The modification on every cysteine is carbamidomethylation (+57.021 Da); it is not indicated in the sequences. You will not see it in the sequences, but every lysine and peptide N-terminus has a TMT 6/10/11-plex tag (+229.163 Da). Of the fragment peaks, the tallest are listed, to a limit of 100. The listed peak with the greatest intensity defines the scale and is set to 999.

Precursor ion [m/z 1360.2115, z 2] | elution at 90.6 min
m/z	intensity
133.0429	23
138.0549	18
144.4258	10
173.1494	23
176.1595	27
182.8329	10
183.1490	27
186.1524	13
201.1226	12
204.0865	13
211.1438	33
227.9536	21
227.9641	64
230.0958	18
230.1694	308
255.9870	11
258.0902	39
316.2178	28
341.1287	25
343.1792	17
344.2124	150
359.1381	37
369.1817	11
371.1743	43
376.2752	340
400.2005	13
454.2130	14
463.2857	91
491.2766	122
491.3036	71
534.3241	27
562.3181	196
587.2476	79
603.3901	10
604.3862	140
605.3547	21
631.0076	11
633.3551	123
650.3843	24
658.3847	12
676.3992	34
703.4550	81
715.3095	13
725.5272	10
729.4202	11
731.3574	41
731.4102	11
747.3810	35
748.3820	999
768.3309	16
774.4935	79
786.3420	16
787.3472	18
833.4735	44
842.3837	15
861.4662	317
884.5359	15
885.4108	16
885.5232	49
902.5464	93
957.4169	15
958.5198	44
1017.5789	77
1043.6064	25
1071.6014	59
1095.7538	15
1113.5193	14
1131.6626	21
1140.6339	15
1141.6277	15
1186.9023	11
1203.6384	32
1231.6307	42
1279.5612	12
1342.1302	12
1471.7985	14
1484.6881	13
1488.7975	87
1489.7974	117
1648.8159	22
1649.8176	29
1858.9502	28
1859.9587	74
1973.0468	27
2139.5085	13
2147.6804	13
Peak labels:
376.2752,y1
491.3036,y2
604.3862,y3
703.4550,y4
774.4935,y5
902.5464,y6
1017.5789,y7
1488.7975,y11
1648.8159,y12
1858.9502,y14
344.2124,b1
491.2766,b2
562.3181,b3
633.3551,b4
748.3820,b5
861.4662,b6
958.5198,b7
1071.6014,b8
1231.6307,b9
884.5359,y6-H2O
885.5232,y6-NH3
731.3574,b5-NH3
316.2178,a1
463.2857,a2
534.3241,a3
833.4735,a6
1043.6064,a8
1203.6384,a9
183.1490,internal LP-CO
211.1438,internal LP
230.0958,internal CP-CO
258.0902,internal CP
341.1287,internal PCT-H2O
359.1381,internal PCT
371.1743,internal PLC
587.2476,internal PCTLD
715.3095,internal PCTLDQ
133.0429,immonium C(cam)
230.1694,tag ion
1489.7974,y11 13C
1649.8176,y12 13C
Likeliest peptide: NFAADLPLCPCTLDQAVLDK - firm, 99%
Modifications: only the fixed ones
Calculated monoisotopic mass: 2718.4127 Da
Mass error: -1.5 ppm
Share of listed intensity explained: 84%
Cleavages seen: 16 of 19
Organism: Drosophila melanogaster
Neutral mass: 2718.408 Da

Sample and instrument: The sample comes from Drosophila melanogaster. The sample: material: embryos; time: 18-24 h after egg laying; extract: anti-HA immunoprecipitation; mixed conditions: BRWD3-HA IP and Oregon-R control IP, 3 replicates each. The proteins underwent trypsin digestion. Measured on Orbitrap Fusion (HCD).